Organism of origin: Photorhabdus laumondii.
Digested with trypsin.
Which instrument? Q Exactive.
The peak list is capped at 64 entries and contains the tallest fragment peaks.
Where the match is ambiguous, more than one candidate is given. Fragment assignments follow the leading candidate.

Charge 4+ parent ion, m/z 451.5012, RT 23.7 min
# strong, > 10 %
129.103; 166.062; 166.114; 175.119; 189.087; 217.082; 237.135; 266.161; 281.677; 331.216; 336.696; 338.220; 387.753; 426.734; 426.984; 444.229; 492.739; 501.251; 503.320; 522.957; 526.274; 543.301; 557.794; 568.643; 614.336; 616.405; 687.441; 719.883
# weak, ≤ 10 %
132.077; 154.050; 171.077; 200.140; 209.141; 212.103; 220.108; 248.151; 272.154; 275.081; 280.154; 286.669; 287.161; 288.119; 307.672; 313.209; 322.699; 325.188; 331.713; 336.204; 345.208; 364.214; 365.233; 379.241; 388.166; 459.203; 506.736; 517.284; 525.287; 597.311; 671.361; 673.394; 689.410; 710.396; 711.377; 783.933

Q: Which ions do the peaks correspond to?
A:
m/z 175.119: y1
m/z 166.114: y2^2+
m/z 543.301: y4
m/z 272.154: y4^2+
m/z 614.336: y5
m/z 307.672: y5^2+
m/z 364.214: y6^2+
m/z 444.229: y7^2+
m/z 501.251: y8^2+
m/z 557.794: y9^2+
m/z 671.361: y11^2+
m/z 719.883: y12^2+
m/z 783.933: y13^2+
m/z 522.957: y13^3+
m/z 568.643: y14^3+
m/z 426.734: y14^4+
m/z 237.135: b2
m/z 365.233: b3
m/z 689.410: b6
m/z 345.208: b6^2+
m/z 313.209: y2-H2O
m/z 525.287: y4-H2O
m/z 526.274: y4-NH3
m/z 597.311: y5-NH3
m/z 710.396: y6-NH3
m/z 492.739: y8-NH3^2+
m/z 711.377: y12-NH3^2+
m/z 280.154: b5-NH3^2+
m/z 336.204: b6-H2O^2+
m/z 336.696: b6-NH3^2+
m/z 209.141: a2
m/z 212.103: internal PN
m/z 266.161: internal HK
m/z 275.081: internal NC(cam)
m/z 325.188: internal PNL
m/z 388.166: internal INC(cam)
m/z 459.203: internal NC(cam)LA
m/z 426.984: y14^4+ isotope

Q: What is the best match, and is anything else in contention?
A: VHKPNLINC(cam)LAPDRR - 0.99
Likely also present: SEALTAIAK, 2+, precursor 452.26. Ions: b2 217.082, b3 288.119, y5 503.320, y6 616.405, y7 687.441